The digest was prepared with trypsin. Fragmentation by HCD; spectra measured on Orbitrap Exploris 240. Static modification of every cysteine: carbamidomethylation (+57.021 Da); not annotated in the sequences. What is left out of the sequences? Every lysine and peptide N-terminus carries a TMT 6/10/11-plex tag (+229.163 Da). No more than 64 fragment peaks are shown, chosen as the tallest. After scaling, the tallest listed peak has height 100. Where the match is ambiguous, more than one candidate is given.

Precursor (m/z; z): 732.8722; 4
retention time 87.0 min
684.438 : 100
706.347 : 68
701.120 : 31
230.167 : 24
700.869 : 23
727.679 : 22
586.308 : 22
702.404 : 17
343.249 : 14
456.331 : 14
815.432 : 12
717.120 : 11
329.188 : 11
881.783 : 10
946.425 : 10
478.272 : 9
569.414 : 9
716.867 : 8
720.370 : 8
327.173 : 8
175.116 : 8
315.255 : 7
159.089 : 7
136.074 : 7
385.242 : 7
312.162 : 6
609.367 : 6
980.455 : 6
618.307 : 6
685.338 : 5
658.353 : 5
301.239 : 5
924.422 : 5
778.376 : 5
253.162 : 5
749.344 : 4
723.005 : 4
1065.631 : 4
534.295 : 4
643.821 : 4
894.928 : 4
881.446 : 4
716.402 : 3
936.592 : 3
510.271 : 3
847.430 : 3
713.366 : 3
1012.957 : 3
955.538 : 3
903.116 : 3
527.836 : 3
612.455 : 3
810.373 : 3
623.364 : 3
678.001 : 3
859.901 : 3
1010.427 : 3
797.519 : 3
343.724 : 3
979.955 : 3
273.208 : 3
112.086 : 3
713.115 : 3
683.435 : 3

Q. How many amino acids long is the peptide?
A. Number of residues: 20.

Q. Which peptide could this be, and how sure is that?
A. ILIDIREYWM[Oxidation]DSEGEM[Oxidation]KPGR
Confidence: high, 99%
Alternatives: n/a

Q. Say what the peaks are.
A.
ion	m/z
y1	175.12
y3	329.19
y4++	343.72
y7++	510.27
y9++	618.31
b1	343.25
b2	456.33
b3	569.41
b4	684.44
b5	797.52
b8++	623.36
b9++	716.40
b11++	847.43
y3-NH3	312.16
y7-CH4SO	955.54
y7-CH4SO++	478.27
y9-CH4SO++	586.31
b6-NH3	936.59
b7-NH3	1065.63
a1	315.26
prec-CH4SO++++	716.87
immonium R-NH3	112.09
immonium Y	136.07
immonium W	159.09
tag ion	230.17
prec-CH4SO++++ isotope	717.12

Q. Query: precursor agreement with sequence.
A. The expected m/z is 732.8805, making the error -11.3 ppm.

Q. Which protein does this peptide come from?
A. Activated RNA polymerase II transcriptional coactivator p15 (Sub1, P11031), residues 81 to 100.

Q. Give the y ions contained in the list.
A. y1, y3, y4, y7 and y9.

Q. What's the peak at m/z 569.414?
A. The peak at m/z 569.414 belongs to b3, i.e. the first 3 residues (ILI), charge 1+.